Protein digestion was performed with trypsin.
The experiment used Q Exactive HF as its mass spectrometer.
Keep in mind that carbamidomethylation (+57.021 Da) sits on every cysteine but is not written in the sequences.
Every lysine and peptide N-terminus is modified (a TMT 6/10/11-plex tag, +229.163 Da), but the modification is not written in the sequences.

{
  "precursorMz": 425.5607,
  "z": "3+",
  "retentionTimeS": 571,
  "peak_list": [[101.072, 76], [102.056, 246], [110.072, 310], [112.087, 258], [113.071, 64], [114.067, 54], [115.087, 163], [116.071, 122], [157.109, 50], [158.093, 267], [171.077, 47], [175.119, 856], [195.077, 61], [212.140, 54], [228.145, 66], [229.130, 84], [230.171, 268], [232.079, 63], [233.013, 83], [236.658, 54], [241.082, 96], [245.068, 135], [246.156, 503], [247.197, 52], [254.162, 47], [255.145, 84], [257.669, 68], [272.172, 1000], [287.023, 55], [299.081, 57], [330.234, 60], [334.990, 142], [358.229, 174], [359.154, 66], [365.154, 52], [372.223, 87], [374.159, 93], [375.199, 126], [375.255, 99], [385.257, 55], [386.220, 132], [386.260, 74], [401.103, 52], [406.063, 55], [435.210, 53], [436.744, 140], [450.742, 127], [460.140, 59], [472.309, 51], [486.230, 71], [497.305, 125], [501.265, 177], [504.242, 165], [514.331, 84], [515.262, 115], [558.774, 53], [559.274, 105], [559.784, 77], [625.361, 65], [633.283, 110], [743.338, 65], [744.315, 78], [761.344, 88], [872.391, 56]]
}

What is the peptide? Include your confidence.
QRQEEEAR (0.99)

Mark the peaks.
{"immonium Q": 101.072, "immonium E": 102.056, "immonium R-NH3": 112.087, "y1-H2O": 157.109, "y1-NH3": 158.093, "y1": 175.119, "y2-H2O": 228.145, "y2-NH3": 229.130, "intact tag": 230.171, "y2": 246.156, "b2++": 257.669, "a1": 330.234, "b1": 358.229, "y3": 375.199, "b4++": 386.220, "b5++": 450.742, "y4-H2O": 486.230, "b2-NH3": 497.305, "y4": 504.242, "b2": 514.331, "b6++": 515.262, "b3-NH3": 625.361, "y5": 633.283, "y6-H2O": 743.338, "y6-NH3": 744.315, "y6": 761.344}

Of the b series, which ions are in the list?
b1, b2, b4, b5 and b6.

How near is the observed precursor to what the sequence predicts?
Taking 425.5599 as the calculated m/z, the error equals +2.0 ppm.